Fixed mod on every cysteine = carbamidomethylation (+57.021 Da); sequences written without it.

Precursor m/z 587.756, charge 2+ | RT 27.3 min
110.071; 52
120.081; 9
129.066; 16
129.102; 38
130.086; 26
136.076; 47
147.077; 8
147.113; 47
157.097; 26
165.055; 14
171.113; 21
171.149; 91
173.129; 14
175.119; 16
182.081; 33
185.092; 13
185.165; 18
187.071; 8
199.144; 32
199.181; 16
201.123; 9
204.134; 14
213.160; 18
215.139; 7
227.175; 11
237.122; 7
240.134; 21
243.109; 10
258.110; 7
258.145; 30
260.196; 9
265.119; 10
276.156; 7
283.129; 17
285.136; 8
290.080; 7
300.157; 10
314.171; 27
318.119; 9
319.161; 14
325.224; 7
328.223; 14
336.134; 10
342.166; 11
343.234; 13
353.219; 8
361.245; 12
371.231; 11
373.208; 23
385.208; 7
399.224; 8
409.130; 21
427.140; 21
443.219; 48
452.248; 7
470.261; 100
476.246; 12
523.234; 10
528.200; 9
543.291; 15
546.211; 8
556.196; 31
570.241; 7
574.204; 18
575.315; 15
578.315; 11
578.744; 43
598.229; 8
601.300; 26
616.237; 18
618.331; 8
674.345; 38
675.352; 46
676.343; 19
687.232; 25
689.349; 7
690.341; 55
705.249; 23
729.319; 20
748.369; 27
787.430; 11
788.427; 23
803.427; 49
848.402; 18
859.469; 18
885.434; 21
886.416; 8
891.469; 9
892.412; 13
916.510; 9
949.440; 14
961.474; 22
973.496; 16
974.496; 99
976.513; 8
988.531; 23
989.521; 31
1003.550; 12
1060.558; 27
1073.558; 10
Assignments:
y1 147.113
y2 276.156
y3 373.208
y4 470.261
y5 601.300
y6 748.369
y7 885.434
y7(2+) 443.219
y8(2+) 523.234
b2 290.080
b3 427.140
b4 574.204
b5 705.249
y1-H2O 129.102
y1-NH3 130.086
y2-H2O 258.145
y4-H2O 452.248
b3-H2O 409.130
b4-H2O 556.196
b5-H2O 687.232
a4 546.211
parent-H2O(2+) 578.744
Imm-H 110.071
Imm-F 120.081
First choice: ECHFMPPEK [confident, 99%]
Molecular formula: C51H75N13O15S2; Calculated monoisotopic mass: 1173.4947 Da; Bond coverage: 8 of 8; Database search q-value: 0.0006; Organism: Homo sapiens; Residues whose order the peaks leave open: none

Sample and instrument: The sample was prepared from Homo sapiens. Recorded for this sample: material: cell lysate affinity pull-down. Peptides were generated by digestion with trypsin. Data were collected with HCD fragmentation on Q Exactive Plus.